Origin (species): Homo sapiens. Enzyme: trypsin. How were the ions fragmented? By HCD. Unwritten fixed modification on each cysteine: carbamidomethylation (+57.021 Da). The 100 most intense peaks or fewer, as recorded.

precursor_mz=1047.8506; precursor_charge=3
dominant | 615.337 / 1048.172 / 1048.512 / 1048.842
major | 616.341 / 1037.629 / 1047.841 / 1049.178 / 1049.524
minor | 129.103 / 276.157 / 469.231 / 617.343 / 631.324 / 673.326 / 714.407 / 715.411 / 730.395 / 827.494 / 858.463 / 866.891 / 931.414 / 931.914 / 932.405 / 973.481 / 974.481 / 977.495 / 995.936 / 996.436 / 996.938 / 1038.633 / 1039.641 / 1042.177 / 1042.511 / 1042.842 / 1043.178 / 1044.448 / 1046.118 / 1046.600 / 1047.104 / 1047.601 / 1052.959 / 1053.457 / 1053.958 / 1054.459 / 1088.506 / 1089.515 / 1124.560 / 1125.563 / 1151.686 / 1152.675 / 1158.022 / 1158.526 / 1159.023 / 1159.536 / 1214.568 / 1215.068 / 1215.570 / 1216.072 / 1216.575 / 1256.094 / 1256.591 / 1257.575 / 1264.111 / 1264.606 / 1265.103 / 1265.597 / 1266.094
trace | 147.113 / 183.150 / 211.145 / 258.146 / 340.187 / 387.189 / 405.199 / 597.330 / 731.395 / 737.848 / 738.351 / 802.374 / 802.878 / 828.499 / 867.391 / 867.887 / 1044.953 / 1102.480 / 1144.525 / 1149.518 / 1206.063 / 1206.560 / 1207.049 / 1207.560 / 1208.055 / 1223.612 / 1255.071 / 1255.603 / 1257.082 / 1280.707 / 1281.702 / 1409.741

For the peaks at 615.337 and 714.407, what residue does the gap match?
The separation is 99.070, consistent with valine (V) at residue mass 99.068.

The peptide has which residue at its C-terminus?
Lysine [K].

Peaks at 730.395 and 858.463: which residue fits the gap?
The spacing comes out at 128.068. That corresponds to glutamine (Q), residue mass 128.059.

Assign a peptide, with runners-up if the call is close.
MRLTEVQDDKEEEEEENPLLVPLEEK, 0.99

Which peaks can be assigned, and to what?
y_1	147.11
y_2	276.16
y_3	405.20
y_5	615.34
y_6	714.41
y_7	827.49
y_9	1037.63
y_10	1151.69
y_11	1280.71
y_12	1409.74
b_5	631.32
b_6	730.40
b_7	858.46
b_8	973.48
b_9	1088.51
b_11^2	673.33
b_12^2	737.85
b_13^2	802.37
b_14^2	866.89
b_15^2	931.41
b_16^2	995.94
b_17^2	1052.96
b_19^2	1158.02
b_20^2	1214.57
b_21^2	1264.11
y_1-H2O	129.10
y_2-H2O	258.15
y_3-H2O	387.19
y_5-H2O	597.33
b_17-NH3^2	1044.45
b_19-NH3^2	1149.52
b_20-NH3^2	1206.06
b_21-NH3^2	1255.60
parent-NH3^3	1042.18
parent^3	1047.84
internal PL-CO	183.15
internal PL	211.15
internal PLE	340.19
internal PLEE	469.23
y_5 iso1	616.34
y_5 iso2	617.34
y_6 iso1	715.41
b_6 iso1	731.40
b_12^2 iso1	738.35
b_13^2 iso1	802.88
y_7 iso1	828.50
b_14^2 iso1	867.39
b_14^2 iso2	867.89
b_15^2 iso1	931.91
b_8 iso1	974.48
b_16^2 iso1	996.44
b_16^2 iso2	996.94
y_9 iso1	1038.63
y_9 iso2	1039.64
parent-NH3^3 iso1	1042.51
parent-NH3^3 iso2	1042.84
parent-NH3^3 iso3	1043.18
b_17-NH3^2 iso1	1044.95
parent^3 iso1	1048.17
parent^3 iso2	1048.51
parent^3 iso3	1048.84
b_17^2 iso1	1053.46
b_17^2 iso2	1053.96
b_17^2 iso3	1054.46
b_9 iso1	1089.52
b_19^2 iso1	1158.53
b_19^2 iso2	1159.02
b_20-NH3^2 iso1	1206.56
b_20^2 iso1	1215.07
b_20^2 iso2	1215.57
b_20^2 iso3	1216.07
b_21-NH3^2 iso1	1256.09
b_21-NH3^2 iso2	1256.59
b_21-NH3^2 iso3	1257.08
b_21^2 iso1	1264.61
b_21^2 iso2	1265.10
b_21^2 iso3	1265.60
y_11 iso1	1281.70

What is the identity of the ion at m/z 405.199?
The signal at m/z 405.199 is annotated y_3: the last 3 residues (EEK), charge 1+.

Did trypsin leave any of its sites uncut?
Total missed: 2 (after R2 and K10).

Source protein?
pre-rRNA 2'-O-ribose RNA methyltransferase FTSJ3 (FTSJ3, Q8IY81), residues 493 to 518.